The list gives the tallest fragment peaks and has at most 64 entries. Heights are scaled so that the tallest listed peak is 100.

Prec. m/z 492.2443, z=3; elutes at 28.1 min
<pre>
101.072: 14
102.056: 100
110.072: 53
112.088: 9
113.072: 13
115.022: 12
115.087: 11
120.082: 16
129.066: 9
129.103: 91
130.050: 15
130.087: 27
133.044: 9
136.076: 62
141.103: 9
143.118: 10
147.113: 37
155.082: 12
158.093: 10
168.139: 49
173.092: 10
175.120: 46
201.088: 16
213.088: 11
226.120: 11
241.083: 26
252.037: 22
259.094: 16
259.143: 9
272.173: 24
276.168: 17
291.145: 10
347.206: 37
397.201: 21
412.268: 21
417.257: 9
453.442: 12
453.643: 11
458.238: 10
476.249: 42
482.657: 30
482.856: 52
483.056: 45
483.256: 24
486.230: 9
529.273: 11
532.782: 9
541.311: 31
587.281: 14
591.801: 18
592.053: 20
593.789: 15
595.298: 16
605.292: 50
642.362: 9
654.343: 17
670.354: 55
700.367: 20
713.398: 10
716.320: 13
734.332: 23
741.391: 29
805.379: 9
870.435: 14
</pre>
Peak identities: 175.120 [y1]; 276.168 [y2]; 347.206 [y3]; 476.249 [y4]; 605.292 [y5]; 734.332 [y6]; 805.379 [y7]; 412.268 [b3]; 541.311 [b4]; 670.354 [b5]; 741.391 [b6]; 870.435 [b7]; 158.093 [y1-NH3]; 259.143 [y2-NH3]; 458.238 [y4-H2O]; 587.281 [y5-H2O]; 716.320 [y6-H2O]; 642.362 [a5]; 713.398 [a6]; 101.072 [imm Q]; 102.056 [imm E]; 112.088 [imm R-NH3]
Assignment: R[+14.0157]QLEEAEEEATR
Reliability: probable, 85%
Molecular formula: C59H99N19O25
Calculated monoisotopic mass: 1473.7059 Da
Intensity explained: 38%
Protein's organism: Homo sapiens
Precursor neutral mass: 1473.711 Da

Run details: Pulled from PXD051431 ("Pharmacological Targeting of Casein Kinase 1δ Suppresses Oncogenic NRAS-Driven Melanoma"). Organism: Homo sapiens. The sample: strain: SK-MEL-103; material: cells; treatment: bait: FLAG-S-NRAS Q61R; extract: tandem affinity purification (anti-FLAG then S-protein). Enzyme used for proteolysis: trypsin. Instrument: Q Exactive, HCD.